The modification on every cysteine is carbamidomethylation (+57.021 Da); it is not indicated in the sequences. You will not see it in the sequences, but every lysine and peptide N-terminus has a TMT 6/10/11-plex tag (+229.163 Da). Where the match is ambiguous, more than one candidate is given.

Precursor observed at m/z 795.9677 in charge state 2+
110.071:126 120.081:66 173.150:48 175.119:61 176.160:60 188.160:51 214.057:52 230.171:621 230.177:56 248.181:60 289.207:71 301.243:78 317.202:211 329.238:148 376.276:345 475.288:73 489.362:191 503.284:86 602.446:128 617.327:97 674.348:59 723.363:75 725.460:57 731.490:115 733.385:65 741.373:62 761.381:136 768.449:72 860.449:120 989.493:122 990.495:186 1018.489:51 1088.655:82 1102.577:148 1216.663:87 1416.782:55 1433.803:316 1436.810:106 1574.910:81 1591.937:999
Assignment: SWNGSVEILK
Posterior probability: 99%
Modified residues: only the fixed ones | Calculated monoisotopic mass: 1589.9183 Da | Explained intensity: 47% | Backbone bonds with an ion: 9 of 9 | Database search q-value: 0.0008 | Protein's organism: Homo sapiens | Precursor neutral mass: 1589.921 Da
Explained peaks: y1 +K (376.276), y2 +L (489.362), y3 +I (602.446), y4 +E (731.490), y8 (1088.655), b1 +S (317.202), b2 +W (503.284), b3 +N (617.327), b4 +G (674.348), b5 +S (761.381), b6 +V (860.449), b7 +E (989.493), b8 +I (1102.577), a1 (289.207), a2 (475.288), a5 (733.385), whole tag (230.171)

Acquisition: Material from Homo sapiens was analysed. Sample conditions: material: esophageal biopsy; multiplexed: Barrett's esophagus, paired adjacent normal and non-Barrett's control biopsies. Enzymatic digestion was performed using trypsin. Instrument: Q Exactive HF-X. Processing: isotope clusters collapsed and converted to charge 1; other peaks left as measured.